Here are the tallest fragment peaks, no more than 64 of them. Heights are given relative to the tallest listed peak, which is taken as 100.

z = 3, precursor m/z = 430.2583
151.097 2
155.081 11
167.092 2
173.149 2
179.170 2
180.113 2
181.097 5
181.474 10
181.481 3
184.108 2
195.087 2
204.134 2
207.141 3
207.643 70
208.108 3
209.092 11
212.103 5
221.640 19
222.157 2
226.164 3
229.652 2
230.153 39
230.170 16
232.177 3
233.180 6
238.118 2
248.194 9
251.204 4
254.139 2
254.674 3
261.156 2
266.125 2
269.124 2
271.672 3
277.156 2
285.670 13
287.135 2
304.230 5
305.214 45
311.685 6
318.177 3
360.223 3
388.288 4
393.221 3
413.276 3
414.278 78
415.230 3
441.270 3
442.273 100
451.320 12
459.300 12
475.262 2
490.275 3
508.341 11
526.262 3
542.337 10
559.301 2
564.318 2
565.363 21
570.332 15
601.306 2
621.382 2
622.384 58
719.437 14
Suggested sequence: (+304.21)-HQPGGGK(+304.21) (confidence 99%)
Modifications: a TMTpro tag on the N-terminus and a TMTpro tag on K7 | Calculated monoisotopic mass: 1287.7545 Da | Explained intensity: 61% | Cleavages seen: 6 of 6 | Measured neutral mass: 1287.753 Da | Residues the ladder does not order: none
Assigned peaks:
451.32	y1
226.16	y1++
508.34	y2
254.67	y2++
565.36	y3
622.38	y4
719.44	y5
360.22	y5++
442.27	b1
221.64	b1++
570.33	b2
285.67	b2++
277.16	b2-NH3++
414.28	a1
542.34	a2
155.08	int(PG)
212.10	int(PGG)
269.12	int(PGGG)
305.21	whole tag

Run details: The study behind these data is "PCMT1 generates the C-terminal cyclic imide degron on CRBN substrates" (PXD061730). Species in the dataset: Homo sapiens and Mus musculus. Experimental condition: run type: fraction series; material: hippocampus; tmt channels: wild type and Crbn knockout mice (4 each); fraction: 10. enzyme=trypsin. Acquisition details: instrument Orbitrap Eclipse, fragmentation HCD.